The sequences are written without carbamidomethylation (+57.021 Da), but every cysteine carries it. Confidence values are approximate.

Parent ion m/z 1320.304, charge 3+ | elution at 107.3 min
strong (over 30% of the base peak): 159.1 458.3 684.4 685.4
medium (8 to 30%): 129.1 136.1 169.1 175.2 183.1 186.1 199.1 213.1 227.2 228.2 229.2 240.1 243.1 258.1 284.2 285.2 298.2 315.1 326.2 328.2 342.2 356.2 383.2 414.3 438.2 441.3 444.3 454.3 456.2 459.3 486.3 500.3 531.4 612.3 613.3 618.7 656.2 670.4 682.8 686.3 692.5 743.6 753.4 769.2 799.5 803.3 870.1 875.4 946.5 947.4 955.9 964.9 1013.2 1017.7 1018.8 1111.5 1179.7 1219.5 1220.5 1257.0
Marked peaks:
  175.2 y1 +R
  458.3 y4 +PSV
  684.4 y6 +PE
  799.5 y7 +D
  946.5 y8 +F
  1219.5 y11 +DSA
  1017.7 y19 2+
  227.2 b2 +LL
  356.2 b3 +E
  1179.7 b10
  692.5 b12 2+ +GF
  441.3 y4-NH3
  199.1 a2
  328.2 a3
  159.1 imm W
  459.3 y4 isotope
  685.4 y6 isotope
  1220.5 y11 isotope
Best hit: LLEERPVNLDGFVQEWPEVGMVAMDSAFDPEPSVR [90%]
Explained intensity: 45%
Bond coverage: 11 of 34
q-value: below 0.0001
Protein: Diol/glycerol dehydratase large subunit domain-containing protein (MSMEI_1510, I7FGK5)
Residues: 20-54
Measured neutral mass: 3957.890 Da

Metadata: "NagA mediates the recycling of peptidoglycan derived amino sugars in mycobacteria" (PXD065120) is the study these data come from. The biological material was derived from Mycolicibacterium smegmatis. Sample details: material: whole cells; medium: Middlebrook 7H9; time: mid-exponential phase (OD600 0.8); genotype: wild type. Proteins were digested with trypsin. The instrument used was Orbitrap Fusion. MS2 resolution: low (0.5 m/z tolerance).